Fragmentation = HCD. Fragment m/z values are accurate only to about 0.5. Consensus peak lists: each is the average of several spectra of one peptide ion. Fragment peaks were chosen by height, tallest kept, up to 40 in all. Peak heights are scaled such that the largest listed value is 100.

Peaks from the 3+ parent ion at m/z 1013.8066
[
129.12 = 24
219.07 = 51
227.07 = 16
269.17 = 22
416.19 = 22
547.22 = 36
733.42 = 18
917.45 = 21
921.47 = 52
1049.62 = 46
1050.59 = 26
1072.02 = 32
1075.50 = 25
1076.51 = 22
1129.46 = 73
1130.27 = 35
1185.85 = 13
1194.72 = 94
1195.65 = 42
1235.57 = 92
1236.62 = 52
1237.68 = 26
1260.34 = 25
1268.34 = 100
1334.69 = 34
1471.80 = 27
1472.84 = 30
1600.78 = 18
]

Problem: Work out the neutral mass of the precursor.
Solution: A neutral mass of 3038.398 Da follows from (m/z − 1.00728) × 3.

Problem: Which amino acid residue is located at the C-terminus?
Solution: Residue: arginine (R).

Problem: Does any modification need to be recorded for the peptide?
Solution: No.

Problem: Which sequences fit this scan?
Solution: AFGTQFMDENGQIEHVWQTSWAISTR
Assignment confidence: secure
Could also be: none close

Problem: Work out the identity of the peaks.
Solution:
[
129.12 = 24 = ?
219.07 = 51 = b2
227.07 = 16 = ?
269.17 = 22 = ?
416.19 = 22 = ?
547.22 = 36 = y5
733.42 = 18 = y6
917.45 = 21 = ?
921.47 = 52 = y8
1049.62 = 46 = y9
1050.59 = 26 = y9 13C
1072.02 = 32 = y18(2+)
1075.50 = 25 = ?
1076.51 = 22 = ?
1129.46 = 73 = y19(2+)
1130.27 = 35 = ?
1185.85 = 13 = y20-18(2+) or y20-17(2+)
1194.72 = 94 = y20(2+)
1195.65 = 42 = ?
1235.57 = 92 = y10
1236.62 = 52 = y10 13C
1237.68 = 26 = ?
1260.34 = 25 = ?
1268.34 = 100 = y21(2+)
1334.69 = 34 = y11
1471.80 = 27 = y12
1472.84 = 30 = y12 13C
1600.78 = 18 = y13
]